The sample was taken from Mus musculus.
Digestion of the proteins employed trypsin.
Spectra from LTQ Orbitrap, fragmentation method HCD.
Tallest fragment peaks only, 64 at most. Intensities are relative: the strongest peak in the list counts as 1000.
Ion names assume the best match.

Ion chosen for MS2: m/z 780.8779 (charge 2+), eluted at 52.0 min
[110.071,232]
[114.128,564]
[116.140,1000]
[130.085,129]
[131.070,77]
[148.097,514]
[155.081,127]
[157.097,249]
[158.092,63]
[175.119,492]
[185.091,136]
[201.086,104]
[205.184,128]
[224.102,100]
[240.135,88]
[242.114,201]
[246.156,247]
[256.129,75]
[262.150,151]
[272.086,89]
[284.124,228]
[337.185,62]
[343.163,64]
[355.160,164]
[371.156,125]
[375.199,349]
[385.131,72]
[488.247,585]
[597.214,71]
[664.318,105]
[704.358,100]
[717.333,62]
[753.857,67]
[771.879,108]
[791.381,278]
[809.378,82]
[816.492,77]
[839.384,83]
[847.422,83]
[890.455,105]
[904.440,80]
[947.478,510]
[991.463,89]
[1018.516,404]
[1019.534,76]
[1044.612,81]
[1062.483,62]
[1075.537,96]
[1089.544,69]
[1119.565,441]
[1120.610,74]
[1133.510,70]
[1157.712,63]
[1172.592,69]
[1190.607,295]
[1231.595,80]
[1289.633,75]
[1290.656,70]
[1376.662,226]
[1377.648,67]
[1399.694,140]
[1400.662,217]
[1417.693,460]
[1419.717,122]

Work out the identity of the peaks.
y(1) +R (175.12); y(2) +A (246.16); y(3) +E (375.20); y(6) +TLD (704.36); y(8) +VS (890.46); y(9) +G (947.48); y(10) +A (1018.52); y(11) +T (1119.57); y(12) +A (1190.61); y(14) +GE (1376.66); b(2) +SP (185.09); b(3) +G (242.11); b(4) +E (371.16); y(1)-NH3 (158.09); y(12)-H2O (1172.59); b(3)-H2O (224.10); b(10)-H2O (839.38); a(2) (157.10); a(4) (343.16); prec-H2O²⁺ (771.88); int. PGE (284.12); int. PGEA (355.16)

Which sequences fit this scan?
  SPGEATAGVSTLDEAR | almost certain

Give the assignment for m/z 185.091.
The signal at m/z 185.091 is annotated b(2): the first 2 residues (SP), charge 1+.

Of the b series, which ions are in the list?
b2, b3 and b4.

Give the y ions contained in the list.
y1, y2, y3, y6, y8, y9, y10, y11, y12 and y14.